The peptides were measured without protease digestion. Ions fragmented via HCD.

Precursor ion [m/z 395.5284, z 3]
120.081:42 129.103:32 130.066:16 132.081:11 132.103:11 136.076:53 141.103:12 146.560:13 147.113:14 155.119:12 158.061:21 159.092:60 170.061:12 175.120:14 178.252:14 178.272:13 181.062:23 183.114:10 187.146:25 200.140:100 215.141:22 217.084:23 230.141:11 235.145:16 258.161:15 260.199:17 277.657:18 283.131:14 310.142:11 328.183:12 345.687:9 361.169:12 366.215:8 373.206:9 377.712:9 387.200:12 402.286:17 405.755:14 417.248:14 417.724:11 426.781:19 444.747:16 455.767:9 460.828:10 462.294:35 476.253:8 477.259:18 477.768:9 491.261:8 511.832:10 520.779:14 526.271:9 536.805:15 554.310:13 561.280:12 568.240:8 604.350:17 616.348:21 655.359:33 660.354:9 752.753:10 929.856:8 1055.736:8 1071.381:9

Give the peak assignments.
132.103: y1
159.092: imm. W
217.084: a2
277.657: y4++
328.183: y5++
377.712: y6++
417.248: y3
526.271: y8-H2O++
554.310: y4
655.359: y5

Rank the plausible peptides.
DEWVTHERL
P(correct): 0.99
Close rivals: none close